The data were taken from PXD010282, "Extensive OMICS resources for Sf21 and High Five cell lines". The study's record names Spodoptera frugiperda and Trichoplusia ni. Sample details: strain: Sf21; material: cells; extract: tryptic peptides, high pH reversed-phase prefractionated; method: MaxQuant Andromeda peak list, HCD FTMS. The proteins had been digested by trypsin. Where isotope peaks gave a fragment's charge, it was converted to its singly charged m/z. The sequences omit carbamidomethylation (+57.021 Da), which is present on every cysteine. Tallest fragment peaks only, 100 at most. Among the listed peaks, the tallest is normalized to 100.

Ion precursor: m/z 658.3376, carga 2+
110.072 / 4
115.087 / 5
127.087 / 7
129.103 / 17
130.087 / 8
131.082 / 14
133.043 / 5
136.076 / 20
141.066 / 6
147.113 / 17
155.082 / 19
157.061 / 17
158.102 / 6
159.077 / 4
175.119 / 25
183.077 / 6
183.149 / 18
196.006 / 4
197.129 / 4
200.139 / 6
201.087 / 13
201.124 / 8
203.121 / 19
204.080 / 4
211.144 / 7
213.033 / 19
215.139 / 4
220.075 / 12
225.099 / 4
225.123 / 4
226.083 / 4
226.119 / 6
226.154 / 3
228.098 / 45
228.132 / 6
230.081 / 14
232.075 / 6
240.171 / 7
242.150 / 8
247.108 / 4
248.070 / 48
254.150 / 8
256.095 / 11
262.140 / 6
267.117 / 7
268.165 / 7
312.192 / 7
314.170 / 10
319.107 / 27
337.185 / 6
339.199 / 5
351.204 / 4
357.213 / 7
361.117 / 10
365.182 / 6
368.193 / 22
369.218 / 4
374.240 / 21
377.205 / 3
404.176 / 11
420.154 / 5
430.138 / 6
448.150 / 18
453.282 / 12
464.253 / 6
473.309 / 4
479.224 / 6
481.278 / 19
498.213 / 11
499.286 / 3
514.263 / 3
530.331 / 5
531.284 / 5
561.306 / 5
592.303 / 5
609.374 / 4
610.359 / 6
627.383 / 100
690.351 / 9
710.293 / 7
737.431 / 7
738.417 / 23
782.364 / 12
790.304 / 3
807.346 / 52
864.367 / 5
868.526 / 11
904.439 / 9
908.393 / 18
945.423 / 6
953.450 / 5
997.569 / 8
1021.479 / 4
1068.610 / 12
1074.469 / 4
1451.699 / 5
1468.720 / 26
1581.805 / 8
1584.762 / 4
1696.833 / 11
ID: SCAELQPGVNIK (0.99)
Mods: only the fixed ones; Molecular formula: C55H94N16O19S; Theoretical neutral mass: 1314.6602 Da; Precursor mass error: +0.4 ppm; Matched intensity: 39%; Bond coverage: 8 of 11; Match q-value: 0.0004; Measured neutral mass: 1314.661 Da
Interpreted peaks: 129.103 y1-H2O, 130.087 y1-NH3, 133.043 C(cam) immonium, 147.113 y1, 220.075 a2, 248.070 b2, 254.150 internal PGV, 314.170 internal AEL, 319.107 b3, 357.213 y3-NH3, 361.117 internal CAE, 368.193 internal PGVN, 374.240 y3, 420.154 a4, 430.138 b4-H2O, 448.150 b4, 473.309 y4, 481.278 internal PGVNI, 499.286 y9^2+, 530.331 y5, 610.359 y6-NH3, 627.383 y6, 738.417 y7-NH3, 868.526 y8, 997.569 y9, 1068.610 y10